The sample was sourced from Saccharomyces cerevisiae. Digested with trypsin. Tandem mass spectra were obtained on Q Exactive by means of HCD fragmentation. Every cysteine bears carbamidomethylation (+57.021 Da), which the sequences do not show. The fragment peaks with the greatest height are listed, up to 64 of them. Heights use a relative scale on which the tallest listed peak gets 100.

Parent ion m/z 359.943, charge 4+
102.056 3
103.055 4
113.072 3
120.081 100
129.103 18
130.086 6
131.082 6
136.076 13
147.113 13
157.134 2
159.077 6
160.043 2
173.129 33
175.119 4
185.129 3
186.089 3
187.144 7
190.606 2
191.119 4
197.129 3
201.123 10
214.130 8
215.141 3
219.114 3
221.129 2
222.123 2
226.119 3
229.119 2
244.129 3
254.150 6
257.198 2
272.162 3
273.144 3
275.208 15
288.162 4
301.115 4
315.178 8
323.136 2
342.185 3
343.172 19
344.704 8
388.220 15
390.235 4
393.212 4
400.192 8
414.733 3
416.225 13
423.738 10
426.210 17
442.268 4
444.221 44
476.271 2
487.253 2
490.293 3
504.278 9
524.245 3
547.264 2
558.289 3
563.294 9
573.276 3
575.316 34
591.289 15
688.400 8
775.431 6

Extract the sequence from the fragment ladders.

Precursor m/z 359.943, charge 4+, neutral mass 1435.743 Da.

The y series goes from the C-terminus, and its starting value is water plus a proton (19.018):
y1 147.113: +128.095 = K
y2 275.208: +128.095 = K
y3 390.235: +115.027 = D
y4 504.278: +114.043 = N
y5 575.316: +71.038 = A
y6 688.400: +113.084 = L/I
y7 775.431: +87.031 = S
Taking the last y ion from MH+ leaves 661.32 = an unread stretch

Reading from the N-terminal end, the b series starts at a proton (1.007):
b2 214.130: +213.123 = a gap consistent with G + R, or N + V
b3 343.172: +129.042 = E
b4 444.221: +101.049 = T
b5 591.289: +147.068 = F

From b 591.289, y 775.431 and the neutral mass: 71.04 = A

Sequence with mass gaps: [213.123 Da]ETFASLANDKK. L is written for L/I.

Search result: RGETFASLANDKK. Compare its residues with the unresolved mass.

RG accounts for the 213.123 gap (calc. 213.123).
Peptide mass: 1435.742 Da (calculated).

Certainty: 0.99
Assigned peaks: imm E (102.056), imm F (120.081), y(1)-18 (129.103), y(1)-17 (130.086), internal AS-28 (131.082), y(1) (147.113), internal LA-28 (157.134), internal AS (159.077), internal SL-28 (173.129), internal LA (185.129), internal AN (186.089), internal FA-28 (191.119), internal SL (201.123), b(2) (214.130), internal FA (219.114), y(4)-17(2+) (244.129), internal ASL-18 (254.150), y(2)-18 (257.198), internal ASL (272.162), y(2) (275.208), y(5)(2+) (288.162), internal AND (301.115), a(3) (315.178), b(3) (343.172), y(6)(2+) (344.704), y(7)(2+) (388.220), y(3) (390.235), y(8)-18(2+) (414.733), a(4) (416.225), y(8)(2+) (423.738), b(4)-18 (426.210), b(4) (444.221), y(4)-17 (487.253), y(4) (504.278), y(5)-17 (558.289), a(5) (563.294), b(5)-18 (573.276), y(5) (575.316), b(5) (591.289), y(6) (688.400), y(7) (775.431)